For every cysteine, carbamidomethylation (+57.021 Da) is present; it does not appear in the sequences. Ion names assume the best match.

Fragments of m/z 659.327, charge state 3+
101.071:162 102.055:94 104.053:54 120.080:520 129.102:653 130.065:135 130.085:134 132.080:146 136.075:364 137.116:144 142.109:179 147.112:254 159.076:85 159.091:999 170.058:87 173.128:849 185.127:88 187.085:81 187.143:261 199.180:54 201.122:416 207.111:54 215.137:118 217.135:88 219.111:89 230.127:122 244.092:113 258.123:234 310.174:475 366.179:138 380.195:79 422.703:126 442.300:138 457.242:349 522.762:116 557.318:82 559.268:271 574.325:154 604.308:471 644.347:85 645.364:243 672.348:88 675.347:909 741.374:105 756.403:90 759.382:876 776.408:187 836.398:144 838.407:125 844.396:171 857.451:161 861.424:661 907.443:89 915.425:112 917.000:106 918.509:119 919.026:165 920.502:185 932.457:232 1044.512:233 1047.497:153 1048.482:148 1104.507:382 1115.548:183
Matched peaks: 147.11: y1 +K, 310.17: y2 +Y, 457.24: y3 +F, 604.31: y4 +F, 675.35: y5 +A, 861.42: y6 +W, 932.46: y7 +A, 1047.50: y8 +D, 1104.51: y9 +G, 201.12: b2 +TV, 442.30: b4 +KI, 759.38: b7 +DSD, 380.20: b7^2, 1044.51: b10 +LGD, 522.76: b10^2, 1115.55: b11 +A, 915.43: b16^2, 129.10: y1-H2O, 130.09: y1-NH3, 844.40: y6-NH3, 422.70: y6-NH3^2, 741.37: b7-H2O, 173.13: a2, 219.11: int AF, 230.13: int AW-CO, 244.09: int GDA, 258.12: int AW, 366.18: int AFF, 120.08: F immonium, 136.08: Y immonium, 159.09: W immonium
Peptide call: TVKIDSDLGDAWAFFYK [secure, 99%]
Source protein: Pre-mRNA-processing factor 6 (PRPF6, O94906) | Position in protein: 867-883 | Species: Homo sapiens

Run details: The specimen is from Homo sapiens. Sample details: extract: whole proteome; method: triplex SILAC (light/medium/heavy), basic reversed-phase fractionation, Q Exactive; silac mix: light lenalidomide 1 uM, medium lenalidomide 10 uM, heavy DMSO; fraction: 22. The enzyme used for digestion was trypsin. Precursor fragmentation: HCD.